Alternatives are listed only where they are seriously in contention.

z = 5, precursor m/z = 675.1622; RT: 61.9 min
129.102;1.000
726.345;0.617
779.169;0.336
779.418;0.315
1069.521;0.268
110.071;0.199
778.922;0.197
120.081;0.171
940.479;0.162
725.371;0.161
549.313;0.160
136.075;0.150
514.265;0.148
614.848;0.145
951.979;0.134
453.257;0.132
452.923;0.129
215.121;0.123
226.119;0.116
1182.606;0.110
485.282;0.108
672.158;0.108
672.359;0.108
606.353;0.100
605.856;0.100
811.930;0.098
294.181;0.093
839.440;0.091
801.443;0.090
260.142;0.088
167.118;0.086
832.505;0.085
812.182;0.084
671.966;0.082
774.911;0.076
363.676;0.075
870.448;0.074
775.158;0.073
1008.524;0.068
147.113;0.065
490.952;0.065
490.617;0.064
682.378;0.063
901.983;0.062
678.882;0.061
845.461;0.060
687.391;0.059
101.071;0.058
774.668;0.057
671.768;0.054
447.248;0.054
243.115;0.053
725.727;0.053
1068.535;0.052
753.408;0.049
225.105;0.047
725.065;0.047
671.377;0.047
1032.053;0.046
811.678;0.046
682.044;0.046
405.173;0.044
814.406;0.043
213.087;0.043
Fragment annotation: y1-H2O at 129.102 | y6 at 726.345 | y9 at 1069.521 | imm H at 110.071 | imm F at 120.081 | y8 at 940.479 | imm Y at 136.075 | y4 at 514.265 | b11++ at 614.848 | y16++ at 951.979 | b12+++ M+1 at 453.257 | b12+++ at 452.923 | y10 at 1182.606 | y2 at 294.181 | b2 at 260.142 | y6++ at 363.676 | y15++ at 870.448 | y17++ at 1008.524 | y1 at 147.113 | b13+++ M+1 at 490.952 | b13+++ at 490.617 | b12++ at 678.882 | imm Q at 101.071 | b2-NH3 at 243.115
Hits:
1. KMPPRVPTAIHQLYLDSNKIETIPN(+0.98)GYFK (prob. 0.90)
Mods: deamidation on N25 | Formula: C155H243N39O43S | Matched intensity: 53% | Cleavages seen: 12 of 28

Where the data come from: Species: Homo sapiens. Digestion was done with trypsin. The data were collected using HCD fragmentation.